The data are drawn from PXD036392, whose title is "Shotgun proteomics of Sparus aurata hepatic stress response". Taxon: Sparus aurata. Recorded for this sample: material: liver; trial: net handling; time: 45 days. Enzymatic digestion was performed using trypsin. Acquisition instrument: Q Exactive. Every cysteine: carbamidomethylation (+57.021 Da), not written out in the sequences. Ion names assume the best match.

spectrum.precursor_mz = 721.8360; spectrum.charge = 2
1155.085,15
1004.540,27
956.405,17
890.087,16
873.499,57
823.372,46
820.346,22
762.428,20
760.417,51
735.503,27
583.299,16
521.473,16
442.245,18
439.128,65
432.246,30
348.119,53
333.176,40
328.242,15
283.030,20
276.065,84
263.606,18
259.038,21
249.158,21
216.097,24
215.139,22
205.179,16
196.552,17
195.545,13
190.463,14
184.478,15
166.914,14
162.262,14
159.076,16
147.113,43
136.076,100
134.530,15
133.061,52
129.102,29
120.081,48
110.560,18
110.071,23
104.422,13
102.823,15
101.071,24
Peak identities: 147.113 -> y1, 333.176 -> y3, 432.246 -> y4, 760.417 -> y7, 873.499 -> y8, 1004.540 -> y9, 276.065 -> b2, 439.128 -> b3, 129.102 -> y1-H2O, 101.071 -> immonium Q, 136.076 -> immonium Y
Interpretation: DCYMLSQLVGEK
Certainty: 99%
Mods: only the fixed ones
Formula: C61H99N15O21S2
Matched intensity: 44%
Cleavages seen: 7 of 11
Protein: Arsenite methyltransferase (AS3MT, A0A671TWS0)
Residues: 127-138
Species: Sparus aurata
Observed mass: 1441.657 Da
Order not fixed by the main ion series: D1-C2, S6-L8, G10-E11